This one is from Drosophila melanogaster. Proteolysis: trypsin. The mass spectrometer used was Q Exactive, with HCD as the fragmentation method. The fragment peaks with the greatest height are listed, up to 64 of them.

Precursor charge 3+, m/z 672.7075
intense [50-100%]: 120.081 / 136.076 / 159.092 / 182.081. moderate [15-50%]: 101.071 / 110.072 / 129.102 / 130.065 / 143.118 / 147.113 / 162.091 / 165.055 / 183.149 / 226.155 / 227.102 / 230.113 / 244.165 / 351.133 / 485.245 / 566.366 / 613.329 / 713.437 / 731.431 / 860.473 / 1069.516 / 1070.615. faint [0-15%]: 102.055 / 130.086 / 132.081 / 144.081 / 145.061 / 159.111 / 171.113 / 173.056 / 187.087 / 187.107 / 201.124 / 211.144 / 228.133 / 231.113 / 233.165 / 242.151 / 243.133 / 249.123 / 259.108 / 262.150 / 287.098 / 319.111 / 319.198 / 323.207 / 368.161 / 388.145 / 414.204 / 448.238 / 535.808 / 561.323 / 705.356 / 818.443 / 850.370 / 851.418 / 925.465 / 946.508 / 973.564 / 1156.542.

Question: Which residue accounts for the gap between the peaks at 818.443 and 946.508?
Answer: The residue matching the gap of 128.065 is glutamine (Q), residue mass 128.059.

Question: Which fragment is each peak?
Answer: 136.076 (Y immonium), 129.102 (y1-H2O), 1070.615 (y10), 860.473 (y8), 101.071 (Q immonium), 147.113 (y1), 731.431 (y7), 705.356 (b6), 102.055 (E immonium), 973.564 (y9), 448.238 (y4), 561.323 (y5), 130.086 (y1-NH3), 319.198 (y3), 946.508 (b8), 818.443 (b7), 535.808 (y10++)

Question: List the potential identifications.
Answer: YKNEGLLQPLEGLIEATK
Chance of being right: 0.99
Runners-up: none found

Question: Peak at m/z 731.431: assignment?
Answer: m/z: 731.431 | Ion: y7 | Description: the last 7 residues (GLIEATK), charge 1+